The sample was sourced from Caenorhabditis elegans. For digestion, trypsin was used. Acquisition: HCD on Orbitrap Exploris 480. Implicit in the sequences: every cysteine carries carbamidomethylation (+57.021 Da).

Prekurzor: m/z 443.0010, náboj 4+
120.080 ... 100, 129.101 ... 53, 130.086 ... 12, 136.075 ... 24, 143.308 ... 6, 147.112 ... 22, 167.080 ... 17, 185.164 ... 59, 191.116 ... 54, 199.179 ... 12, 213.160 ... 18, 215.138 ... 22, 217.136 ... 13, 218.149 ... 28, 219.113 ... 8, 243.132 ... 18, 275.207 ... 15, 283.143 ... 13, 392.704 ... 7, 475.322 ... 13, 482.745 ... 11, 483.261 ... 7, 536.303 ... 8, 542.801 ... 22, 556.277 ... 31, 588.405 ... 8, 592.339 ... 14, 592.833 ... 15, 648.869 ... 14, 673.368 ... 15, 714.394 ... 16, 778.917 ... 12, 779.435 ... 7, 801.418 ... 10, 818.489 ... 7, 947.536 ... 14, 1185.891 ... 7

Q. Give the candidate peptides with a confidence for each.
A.
* VLEMIVHETELSIKK, probability 99%

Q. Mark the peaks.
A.
185.164,a2
129.101,y1-H2O
147.112,y1
542.801,y9(2+)
213.160,b2
714.394,y12(2+)
275.207,y2
648.869,y11(2+)
592.339,y10(2+)
947.536,y8
475.322,y4
130.086,y1-NH3
778.917,y13(2+)
588.405,y5
818.489,y7

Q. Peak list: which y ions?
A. y1, y2, y4, y5, y7, y8, y9, y10, y11, y12 and y13.

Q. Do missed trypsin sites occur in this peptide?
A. The peptide has 1, after K14.

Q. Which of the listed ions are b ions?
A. b2.

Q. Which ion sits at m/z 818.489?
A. The annotation at m/z 818.489 is y7, which stands for the last 7 residues (TELSIKK), charge 1+.